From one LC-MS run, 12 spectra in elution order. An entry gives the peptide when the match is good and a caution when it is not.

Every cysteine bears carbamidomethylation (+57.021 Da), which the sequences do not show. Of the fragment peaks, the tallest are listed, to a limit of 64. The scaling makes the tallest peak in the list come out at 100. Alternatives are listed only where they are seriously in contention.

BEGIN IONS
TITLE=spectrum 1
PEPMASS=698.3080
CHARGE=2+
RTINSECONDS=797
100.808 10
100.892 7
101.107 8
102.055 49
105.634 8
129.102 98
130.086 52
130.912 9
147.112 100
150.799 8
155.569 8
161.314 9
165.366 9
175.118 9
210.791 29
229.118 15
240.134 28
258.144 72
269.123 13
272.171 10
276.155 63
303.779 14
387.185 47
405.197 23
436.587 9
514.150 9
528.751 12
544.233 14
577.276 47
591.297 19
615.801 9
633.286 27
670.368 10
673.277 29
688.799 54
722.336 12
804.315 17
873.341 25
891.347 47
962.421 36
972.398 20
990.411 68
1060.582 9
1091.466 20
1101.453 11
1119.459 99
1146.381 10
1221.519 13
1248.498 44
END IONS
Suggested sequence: EREEEMSVEEK as its M+1 isotope
Match confidence: 0.99
Next best: none close
Chemical formula: C55H91N15O25S | Calculated monoisotopic mass: 1393.6031 Da | Share of listed intensity explained: 79% | Bonds covered: 8 of 10 | Neutral mass: 1394.601 Da (M+1 peak)
Peak annotations:
  147.112 y1+
  276.155 y2+
  405.197 y3+
  591.297 y5+
  722.336 y6+
  633.286 y10++
  544.233 b4+
  673.277 b5+
  804.315 b6+
  891.347 b7+
  990.411 b8+
  1119.459 b9+
  1248.498 b10+
  129.102 y1-H2O+
  130.086 y1-NH3+
  258.144 y2-H2O+
  387.185 y3-H2O+
  269.123 b2-NH3+
  873.341 b7-H2O+
  972.398 b8-H2O+
  1101.453 b9-H2O+
  102.055 a1+
  962.421 a8+
  1091.466 a9+
  688.799 precursor-H2O++
  229.118 internal VE
  101.107 imm K

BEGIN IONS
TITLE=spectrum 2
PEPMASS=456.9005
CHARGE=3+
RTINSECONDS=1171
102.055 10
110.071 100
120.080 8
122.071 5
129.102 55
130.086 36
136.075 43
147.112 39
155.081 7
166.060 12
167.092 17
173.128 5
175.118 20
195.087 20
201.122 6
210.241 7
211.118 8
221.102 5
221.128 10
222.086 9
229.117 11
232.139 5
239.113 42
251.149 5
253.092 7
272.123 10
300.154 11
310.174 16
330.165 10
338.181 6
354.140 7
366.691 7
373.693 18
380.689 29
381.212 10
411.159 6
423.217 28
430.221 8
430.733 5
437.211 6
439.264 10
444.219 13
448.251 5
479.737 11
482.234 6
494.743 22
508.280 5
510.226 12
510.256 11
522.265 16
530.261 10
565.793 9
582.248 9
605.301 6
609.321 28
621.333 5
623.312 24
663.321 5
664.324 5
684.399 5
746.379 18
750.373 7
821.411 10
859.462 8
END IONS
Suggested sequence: THDGVLHVEAYK
Match confidence: 0.99
Next best: none close
Chemical formula: C61H93N17O19 | Calculated monoisotopic mass: 1367.6834 Da | Precursor error: -2.7 ppm | Share of listed intensity explained: 73% | Bonds covered: 11 of 11 | Neutral mass: 1367.680 Da
Peak annotations:
  147.112 y1+
  310.174 y2+
  381.212 y3+
  510.256 y4+
  609.321 y5+
  746.379 y6+
  373.693 y6++
  859.462 y7+
  508.280 y9++
  565.793 y10++
  423.217 y11+++
  239.113 b2+
  354.140 b3+
  411.159 b4+
  510.226 b5+
  623.312 b6+
  380.689 b7++
  430.221 b8++
  494.743 b9++
  530.261 b10++
  129.102 y1-H2O+
  130.086 y1-NH3+
  221.102 b2-H2O+
  605.301 b6-H2O+
  211.118 a2+
  482.234 a5+
  201.122 internal VE-CO
  229.117 internal VE
  251.149 internal LH
  253.092 internal HD
  272.123 internal DGV
  300.154 internal VEA
  437.211 internal HVEA
  102.055 imm E
  110.071 imm H
  136.075 imm Y

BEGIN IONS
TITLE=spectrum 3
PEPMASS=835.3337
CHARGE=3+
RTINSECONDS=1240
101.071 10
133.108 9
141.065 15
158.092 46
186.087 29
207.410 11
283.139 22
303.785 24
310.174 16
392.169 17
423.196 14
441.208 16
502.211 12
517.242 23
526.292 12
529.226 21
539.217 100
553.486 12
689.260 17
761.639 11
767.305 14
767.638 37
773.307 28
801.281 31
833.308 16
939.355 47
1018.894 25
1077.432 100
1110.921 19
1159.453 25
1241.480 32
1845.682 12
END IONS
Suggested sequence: NAPGQGTPDEQSEDPYQCHGCR as its M+1 isotope
Match confidence: 0.90
Next best: none close
Chemical formula: C99H147N33O40S2 | Calculated monoisotopic mass: 2501.9924 Da | Share of listed intensity explained: 62% | Bonds covered: 8 of 21 | Neutral mass: 2502.979 Da (M+1 peak)
Peak annotations:
  392.169 y3+
  529.226 y4+
  689.260 y5+
  1077.432 y8+
  539.217 y8++
  833.308 y13++
  939.355 y15++
  1110.921 y19++
  1159.453 y20++
  773.307 y20+++
  186.087 b2+
  283.139 b3+
  158.092 a2+
  441.208 internal PGQGT
  101.071 imm Q

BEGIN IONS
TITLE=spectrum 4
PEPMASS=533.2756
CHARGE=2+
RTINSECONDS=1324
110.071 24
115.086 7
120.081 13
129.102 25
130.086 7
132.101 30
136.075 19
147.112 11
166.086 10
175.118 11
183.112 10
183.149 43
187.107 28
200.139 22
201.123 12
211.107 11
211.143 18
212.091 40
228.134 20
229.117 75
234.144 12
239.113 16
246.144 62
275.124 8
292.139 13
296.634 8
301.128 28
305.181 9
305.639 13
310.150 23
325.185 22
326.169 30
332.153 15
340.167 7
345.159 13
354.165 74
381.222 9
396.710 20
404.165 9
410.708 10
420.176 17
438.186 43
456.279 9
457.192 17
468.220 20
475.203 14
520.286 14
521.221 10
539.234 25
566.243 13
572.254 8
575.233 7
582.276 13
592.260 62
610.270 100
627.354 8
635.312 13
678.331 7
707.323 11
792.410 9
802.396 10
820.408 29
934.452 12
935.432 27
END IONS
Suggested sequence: YHHTAPINL
Match confidence: 0.99
Next best: none close
Chemical formula: C49H72N14O13 | Calculated monoisotopic mass: 1064.5403 Da | Precursor error: -3.5 ppm | Share of listed intensity explained: 65% | Bonds covered: 7 of 8 | Neutral mass: 1064.537 Da
Peak annotations:
  132.101 y1+
  246.144 y2+
  456.279 y4+
  301.128 b2+
  438.186 b3+
  539.234 b4+
  610.270 b5+
  305.639 b5++
  707.323 b6+
  354.165 b6++
  820.408 b7+
  410.708 b7++
  934.452 b8+
  228.134 y2-H2O+
  229.117 y2-NH3+
  420.176 b3-H2O+
  521.221 b4-H2O+
  592.260 b5-H2O+
  296.634 b5-H2O++
  345.159 b6-H2O++
  802.396 b7-H2O+
  582.276 a5+
  792.410 a7+
  183.149 internal PI-CO
  211.143 internal PI
  239.113 internal HT
  275.124 internal HH
  292.139 internal HTA-H2O
  310.150 internal HTA
  325.185 internal PIN
  110.071 imm H
  136.075 imm Y

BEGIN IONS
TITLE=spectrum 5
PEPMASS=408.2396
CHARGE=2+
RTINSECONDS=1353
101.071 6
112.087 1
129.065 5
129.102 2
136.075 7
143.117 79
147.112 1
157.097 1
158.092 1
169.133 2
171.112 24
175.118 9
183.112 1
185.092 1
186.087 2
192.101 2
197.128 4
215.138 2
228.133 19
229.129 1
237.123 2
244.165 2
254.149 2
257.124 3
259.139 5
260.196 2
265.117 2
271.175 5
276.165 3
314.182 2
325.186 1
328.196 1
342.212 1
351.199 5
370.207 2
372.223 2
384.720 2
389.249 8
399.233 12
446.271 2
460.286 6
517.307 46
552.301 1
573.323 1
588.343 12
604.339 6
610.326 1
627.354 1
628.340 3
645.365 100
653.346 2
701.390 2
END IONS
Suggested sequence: GLGAGALTR
Match confidence: 0.99
Next best: none close
Chemical formula: C34H62N12O11 | Calculated monoisotopic mass: 814.4661 Da | Precursor error: -1.8 ppm | Share of listed intensity explained: 86% | Bonds covered: 7 of 8 | Neutral mass: 814.465 Da
Peak annotations:
  175.118 y1+
  276.165 y2+
  389.249 y3+
  460.286 y4+
  517.307 y5+
  588.343 y6+
  645.365 y7+
  171.112 b2+
  228.133 b3+
  158.092 y1-NH3+
  259.139 y2-NH3+
  372.223 y3-NH3+
  627.354 y7-H2O+
  628.340 y7-NH3+
  314.182 y7-H2O++
  143.117 a2+
  399.233 precursor-H2O++
  101.071 internal GA-CO
  129.065 internal GA
  186.087 internal GAG
  197.128 internal LT-H2O
  215.138 internal LT
  257.124 internal GAGA
  112.087 imm R-NH3

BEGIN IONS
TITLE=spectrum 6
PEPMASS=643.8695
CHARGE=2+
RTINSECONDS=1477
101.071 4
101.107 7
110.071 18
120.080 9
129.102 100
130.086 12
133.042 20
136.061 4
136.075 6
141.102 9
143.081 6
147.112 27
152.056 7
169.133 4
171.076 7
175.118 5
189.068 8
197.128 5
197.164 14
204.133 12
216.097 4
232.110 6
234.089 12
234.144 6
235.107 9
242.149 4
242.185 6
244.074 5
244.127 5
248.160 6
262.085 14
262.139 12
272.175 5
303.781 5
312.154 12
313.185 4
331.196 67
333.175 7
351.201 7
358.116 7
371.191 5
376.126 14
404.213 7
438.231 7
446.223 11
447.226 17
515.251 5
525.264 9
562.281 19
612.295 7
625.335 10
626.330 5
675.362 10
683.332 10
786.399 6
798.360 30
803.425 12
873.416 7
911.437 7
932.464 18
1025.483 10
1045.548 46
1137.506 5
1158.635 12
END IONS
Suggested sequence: KILEQLGTAADK
Match confidence: 0.99
Next best: none close
Chemical formula: C56H99N15O19 | Calculated monoisotopic mass: 1285.7242 Da | Precursor error: +0.2 ppm | Share of listed intensity explained: 41% | Bonds covered: 10 of 11 | Neutral mass: 1285.724 Da
Peak annotations:
  147.112 y1+
  262.139 y2+
  333.175 y3+
  404.213 y4+
  562.281 y6+
  675.362 y7+
  803.425 y8+
  932.464 y9+
  1045.548 y10+
  1158.635 y11+
  242.185 b2+
  129.102 y1-H2O+
  130.086 y1-NH3+
  244.127 y2-H2O+
  786.399 y8-NH3+
  101.107 a1+
  371.191 internal LEQ
  101.071 imm Q

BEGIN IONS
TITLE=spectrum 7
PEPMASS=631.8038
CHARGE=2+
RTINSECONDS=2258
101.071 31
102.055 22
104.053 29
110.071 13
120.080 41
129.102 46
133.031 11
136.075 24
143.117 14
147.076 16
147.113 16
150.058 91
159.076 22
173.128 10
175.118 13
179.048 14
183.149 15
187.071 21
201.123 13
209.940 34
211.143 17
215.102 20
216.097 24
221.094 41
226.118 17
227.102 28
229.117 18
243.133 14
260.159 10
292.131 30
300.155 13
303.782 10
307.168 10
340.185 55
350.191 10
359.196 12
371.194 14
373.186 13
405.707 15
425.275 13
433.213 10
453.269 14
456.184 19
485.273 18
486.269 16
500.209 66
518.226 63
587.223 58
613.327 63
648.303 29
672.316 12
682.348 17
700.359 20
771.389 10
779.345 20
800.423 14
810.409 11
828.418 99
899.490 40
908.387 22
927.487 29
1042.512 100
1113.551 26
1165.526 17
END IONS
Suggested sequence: VRDLESQVDAM
Match confidence: 0.99
Next best: none close
Chemical formula: C51H87N15O20S | Calculated monoisotopic mass: 1261.5973 Da | Precursor error: -3.3 ppm | Share of listed intensity explained: 39% | Bonds covered: 6 of 10 | Neutral mass: 1261.593 Da
Peak annotations:
  150.058 y1+
  221.094 y2+
  613.327 b5+
  307.168 b5++
  700.359 b6+
  828.418 b7+
  927.487 b8+
  1042.512 b9+
  1113.551 b10+
  682.348 b6-H2O+
  810.409 b7-H2O+
  405.707 b7-H2O++
  800.423 a7+
  899.490 a8+
  101.071 imm Q
  102.055 imm E
  104.053 imm M

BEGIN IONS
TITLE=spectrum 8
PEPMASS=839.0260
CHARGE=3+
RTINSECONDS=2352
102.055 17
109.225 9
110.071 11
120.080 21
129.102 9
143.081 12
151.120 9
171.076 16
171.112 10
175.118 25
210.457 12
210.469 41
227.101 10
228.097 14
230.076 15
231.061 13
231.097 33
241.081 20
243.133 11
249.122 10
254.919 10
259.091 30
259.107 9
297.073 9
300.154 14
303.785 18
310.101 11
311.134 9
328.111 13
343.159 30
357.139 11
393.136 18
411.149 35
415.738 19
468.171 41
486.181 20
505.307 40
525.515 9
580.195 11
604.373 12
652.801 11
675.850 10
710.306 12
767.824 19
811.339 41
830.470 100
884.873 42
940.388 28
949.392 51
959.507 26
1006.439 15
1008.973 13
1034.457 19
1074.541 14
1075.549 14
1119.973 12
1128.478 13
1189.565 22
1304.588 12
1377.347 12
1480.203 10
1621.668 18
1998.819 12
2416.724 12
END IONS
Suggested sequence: EESTGLEFSDDDDDEPEVTTKR as its M+1 isotope
Match confidence: 0.99
Next best: none close
Chemical formula: C102H156N26O48 | Calculated monoisotopic mass: 2513.0565 Da | Share of listed intensity explained: 62% | Bonds covered: 15 of 21 | Neutral mass: 2514.056 Da (M+1 peak)
Peak annotations:
  175.118 y1+
  505.307 y4+
  604.373 y5+
  830.470 y7+
  415.738 y7++
  959.507 y8+
  1074.541 y9+
  1189.565 y10+
  1304.588 y11+
  652.801 y11++
  710.306 y12++
  767.824 y13++
  1621.668 y14+
  811.339 y14++
  884.873 y15++
  949.392 y16++
  1034.457 y18++
  1128.478 y20++
  259.091 b2+
  940.388 y16-H2O++
  1119.973 y20-NH3++
  241.081 b2-H2O+
  328.111 b3-H2O+
  486.181 b5-H2O+
  102.055 a1+
  231.097 a2+
  171.112 internal GL
  227.101 internal EP
  231.061 internal DD
  243.133 internal LE
  300.154 internal GLE
  120.080 imm F
  1075.549 y9+ isotope

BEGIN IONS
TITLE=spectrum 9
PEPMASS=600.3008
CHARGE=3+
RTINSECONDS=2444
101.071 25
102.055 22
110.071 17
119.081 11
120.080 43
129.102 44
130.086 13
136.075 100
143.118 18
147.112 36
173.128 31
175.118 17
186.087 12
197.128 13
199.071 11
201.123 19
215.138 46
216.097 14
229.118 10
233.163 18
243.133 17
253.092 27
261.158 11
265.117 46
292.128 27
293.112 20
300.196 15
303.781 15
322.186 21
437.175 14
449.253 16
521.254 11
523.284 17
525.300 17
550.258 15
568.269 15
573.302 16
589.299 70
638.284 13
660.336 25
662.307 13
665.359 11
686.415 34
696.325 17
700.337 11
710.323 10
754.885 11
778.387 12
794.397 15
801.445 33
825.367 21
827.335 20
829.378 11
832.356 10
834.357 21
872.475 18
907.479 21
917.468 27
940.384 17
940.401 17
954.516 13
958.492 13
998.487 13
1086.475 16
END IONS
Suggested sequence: DHTTLQETADSPLTIR as its M+1 isotope
Match confidence: 0.99
Next best: none close
Chemical formula: C75H124N22O29 | Calculated monoisotopic mass: 1796.8905 Da | Share of listed intensity explained: 21% | Bonds covered: 9 of 15 | Neutral mass: 1797.881 Da (M+1 peak)
Peak annotations:
  175.118 y1+
  300.196 y5++
  686.415 y6+
  801.445 y7+
  872.475 y8+
  253.092 b2+
  568.269 b5+
  696.325 b6+
  825.367 b7+
  437.175 b4-H2O+
  550.258 b5-H2O+
  101.071 imm Q
  102.055 imm E
  110.071 imm H

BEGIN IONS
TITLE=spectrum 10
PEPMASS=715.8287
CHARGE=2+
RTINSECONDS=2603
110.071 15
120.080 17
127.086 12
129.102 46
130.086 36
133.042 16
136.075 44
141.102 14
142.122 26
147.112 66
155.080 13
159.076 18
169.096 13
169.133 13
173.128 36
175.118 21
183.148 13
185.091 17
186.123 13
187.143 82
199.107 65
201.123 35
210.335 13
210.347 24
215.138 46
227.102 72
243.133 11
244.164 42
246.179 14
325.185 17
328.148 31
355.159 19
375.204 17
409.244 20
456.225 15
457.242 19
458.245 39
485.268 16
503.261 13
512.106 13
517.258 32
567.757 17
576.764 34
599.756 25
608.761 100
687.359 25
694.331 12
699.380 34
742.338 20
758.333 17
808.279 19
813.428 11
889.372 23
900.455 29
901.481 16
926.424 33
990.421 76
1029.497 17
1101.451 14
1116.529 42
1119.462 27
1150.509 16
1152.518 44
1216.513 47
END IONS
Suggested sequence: ITPETMSM(+15.99)DYVK
Match confidence: 0.60
Next best: ITPETM(+15.99)SMDYVK, 0.35
Same sequence; the site is what is uncertain.
Neutral mass: 1429.643 Da
Peak annotations (first sequence):
  147.112 y1+
  246.179 y2+
  409.244 y3+
  758.333 y6+
  889.372 y7+
  990.421 y8+
  1119.462 y9+
  1216.513 y10+
  608.761 y10++
  215.138 b2+
  129.102 y1-H2O+
  130.086 y1-NH3+
  694.331 y6-CH4SO+
  926.424 y8-CH4SO+
  1101.451 y9-H2O+
  1152.518 y10-CH4SO+
  576.764 y10-CH4SO++
  599.756 y10-H2O++
  742.338 b7-H2O+
  187.143 a2+
  328.148 internal TPE
  136.075 imm Y

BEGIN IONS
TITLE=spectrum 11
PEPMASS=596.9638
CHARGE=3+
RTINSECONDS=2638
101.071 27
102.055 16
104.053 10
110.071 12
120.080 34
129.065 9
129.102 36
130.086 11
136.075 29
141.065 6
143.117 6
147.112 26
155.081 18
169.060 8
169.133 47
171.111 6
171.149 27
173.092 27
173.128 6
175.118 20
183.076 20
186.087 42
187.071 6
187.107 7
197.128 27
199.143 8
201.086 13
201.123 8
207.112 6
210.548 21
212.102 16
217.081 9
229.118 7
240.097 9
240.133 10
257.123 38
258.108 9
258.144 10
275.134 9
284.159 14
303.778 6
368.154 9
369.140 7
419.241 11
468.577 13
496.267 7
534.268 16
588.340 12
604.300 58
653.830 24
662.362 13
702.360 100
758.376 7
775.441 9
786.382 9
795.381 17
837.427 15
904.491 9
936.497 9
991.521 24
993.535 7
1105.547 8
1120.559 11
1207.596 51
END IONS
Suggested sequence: EAGQPVSESELKDMIR
Match confidence: 0.99
Next best: none close
Chemical formula: C74H125N21O28S | Calculated monoisotopic mass: 1787.8724 Da | Precursor error: -1.6 ppm | Share of listed intensity explained: 63% | Bonds covered: 13 of 15 | Neutral mass: 1787.870 Da
Peak annotations:
  175.118 y1+
  419.241 y3+
  534.268 y4+
  662.362 y5+
  775.441 y6+
  904.491 y7+
  991.521 y8+
  496.267 y8++
  1120.559 y9+
  1207.596 y10+
  604.300 y10++
  653.830 y11++
  702.360 y12++
  201.086 b2+
  258.108 b3+
  786.382 y14-NH3++
  183.076 b2-H2O+
  240.097 b3-H2O+
  368.154 b4-H2O+
  369.140 b4-NH3+
  102.055 a1+
  173.092 a2+
  129.065 internal AG
  169.133 internal PV-CO
  186.087 internal GQ
  187.107 internal VS
  197.128 internal PV
  217.081 internal SE
  257.123 internal AGQ
  284.159 internal PVS
  101.071 imm Q
  104.053 imm M

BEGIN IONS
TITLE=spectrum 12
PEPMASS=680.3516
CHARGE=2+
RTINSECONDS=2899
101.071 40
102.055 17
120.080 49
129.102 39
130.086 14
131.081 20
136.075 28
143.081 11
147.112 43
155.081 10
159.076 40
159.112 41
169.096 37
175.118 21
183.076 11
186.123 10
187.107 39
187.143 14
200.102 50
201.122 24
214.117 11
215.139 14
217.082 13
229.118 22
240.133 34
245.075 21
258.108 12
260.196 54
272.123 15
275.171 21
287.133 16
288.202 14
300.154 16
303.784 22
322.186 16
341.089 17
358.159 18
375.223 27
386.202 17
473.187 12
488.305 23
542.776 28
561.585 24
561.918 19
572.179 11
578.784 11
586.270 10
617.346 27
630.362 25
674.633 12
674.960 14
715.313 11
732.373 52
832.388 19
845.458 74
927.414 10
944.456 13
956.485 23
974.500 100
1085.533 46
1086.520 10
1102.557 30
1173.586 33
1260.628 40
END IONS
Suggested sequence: VSAQELDELDLK
Match confidence: 0.99
Next best: none close
Chemical formula: C58H98N14O23 | Calculated monoisotopic mass: 1358.6929 Da | Precursor error: -3.1 ppm | Share of listed intensity explained: 70% | Bonds covered: 11 of 11 | Neutral mass: 1358.689 Da
Peak annotations:
  147.112 y1+
  260.196 y2+
  375.223 y3+
  488.305 y4+
  617.346 y5+
  732.373 y6+
  845.458 y7+
  974.500 y8+
  1102.557 y9+
  1173.586 y10+
  1260.628 y11+
  187.107 b2+
  386.202 b4+
  129.102 y1-H2O+
  130.086 y1-NH3+
  956.485 y8-H2O+
  1085.533 y9-NH3+
  542.776 y9-H2O++
  578.784 y10-NH3++
  169.096 b2-H2O+
  240.133 b3-H2O+
  159.112 a2+
  131.081 internal SA-CO
  159.076 internal SA
  200.102 internal AQ
  201.122 internal LD-CO
  217.082 internal DE-CO
  229.118 internal LD
  245.075 internal DE
  258.108 internal QE
  287.133 internal SAQ
  358.159 internal ELD
  473.187 internal DELD
  101.071 imm Q
  102.055 imm E

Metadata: In terms of species, the sample is from Actinia fragacea. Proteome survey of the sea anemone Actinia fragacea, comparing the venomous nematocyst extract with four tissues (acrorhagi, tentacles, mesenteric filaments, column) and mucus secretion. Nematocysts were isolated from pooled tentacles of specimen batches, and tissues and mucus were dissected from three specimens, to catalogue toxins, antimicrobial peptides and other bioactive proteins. Experimental condition: extract: SDT buffer protein extract, trypsin digest. Proteolysis: trypsin. The measurements used Q Exactive HF as the mass spectrometer and HCD for fragmentation.